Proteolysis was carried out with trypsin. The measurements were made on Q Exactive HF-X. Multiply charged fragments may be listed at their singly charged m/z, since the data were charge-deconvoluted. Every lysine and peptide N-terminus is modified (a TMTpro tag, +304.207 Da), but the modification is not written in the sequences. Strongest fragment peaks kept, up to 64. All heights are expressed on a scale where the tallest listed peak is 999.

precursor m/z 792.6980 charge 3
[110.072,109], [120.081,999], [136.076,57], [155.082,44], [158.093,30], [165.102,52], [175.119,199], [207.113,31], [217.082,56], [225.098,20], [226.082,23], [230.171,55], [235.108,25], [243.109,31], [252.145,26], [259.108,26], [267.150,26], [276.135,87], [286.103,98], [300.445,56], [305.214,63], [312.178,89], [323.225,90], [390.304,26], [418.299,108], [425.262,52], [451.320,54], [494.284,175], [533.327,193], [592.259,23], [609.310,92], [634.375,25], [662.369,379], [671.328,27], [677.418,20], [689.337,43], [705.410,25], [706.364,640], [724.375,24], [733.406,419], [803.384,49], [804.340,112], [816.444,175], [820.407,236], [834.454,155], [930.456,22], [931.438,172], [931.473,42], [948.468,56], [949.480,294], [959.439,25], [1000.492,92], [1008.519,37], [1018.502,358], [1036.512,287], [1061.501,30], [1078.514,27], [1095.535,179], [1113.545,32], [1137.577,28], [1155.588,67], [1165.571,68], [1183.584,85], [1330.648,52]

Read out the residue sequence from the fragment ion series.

Precursor m/z 792.6980 at 3+ works out to 2375.072 Da neutral mass.

With water plus a proton (19.018) as the starting point, the y ladder from the C-terminus reads:
y1 175.119: +156.101 = R
y2 312.178: +137.059 = H
y3 425.262: +113.084 = L/I
y4 592.259: +166.997 = S(+79.97)
y6 804.340: +212.081 = perhaps D + P (order unknown)
Final y -> MH+: 1571.74 = a stretch of undetermined residues

The b series is read from the N-terminus and starts from a proton (1.007):
b1 418.299: +417.292 = L/I with the terminal +304.21
b2 533.327: +115.028 = D
b3 662.369: +129.042 = E
b4 733.406: +71.037 = A
b5 834.454: +101.048 = T
b6 949.480: +115.026 = D
b7 1036.512: +87.032 = S
b8 1183.584: +147.072 = F
b9 1330.648: +147.064 = F

Given the precursor mass, the b ion at 1330.648 and the y ion at 804.340 break bonds that are 242.10 apart: perhaps N + Q (order unknown)

So far the sequence reads LDEATDSFF[242.10 Da][212.081 Da]S(ph)LHR, with masses in place of the unread parts. Leu and Ile weigh the same, so both are written L.

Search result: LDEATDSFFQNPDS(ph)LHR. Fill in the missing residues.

Gap 242.10 -> QN (242.102)
Gap 212.081 -> PD (212.080)
Its calculated mass is 2375.076 Da, and the precursor gives 2375.072.

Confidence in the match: almost certain, 99%
Matched peaks: immonium F (120.08) | y6-H3PO4 (706.36) | b4 (733.41) | b3 (662.37) | b7-H2O (1018.50) | b6 (949.48) | b7 (1036.51) | y7-H3PO4 (820.41) | y1 (175.12) | b2 (533.33) | y9-H3PO4 (1095.54) | b5-H2O (816.44) | y4-H3PO4 (494.28) | b5 (834.45) | y6 (804.34) | immonium H (110.07) | b1 (418.30) | y5-H3PO4 (609.31) | y2 (312.18) | int FQ (276.14) | b8 (1183.58) | b8-H2O (1165.57) | a8 (1155.59) | whole tag (305.21) | y8-H3PO4 (948.47) | int TD (217.08) | y3 (425.26) | b9 (1330.65) | b6-H2O (931.47) | a7 (1008.52) | int QN (243.11) | int SF-CO (207.11) | y1-NH3 (158.09) | a1 (390.30) | a4 (705.41) | a3 (634.38) | int SF (235.11) | y4 (592.26)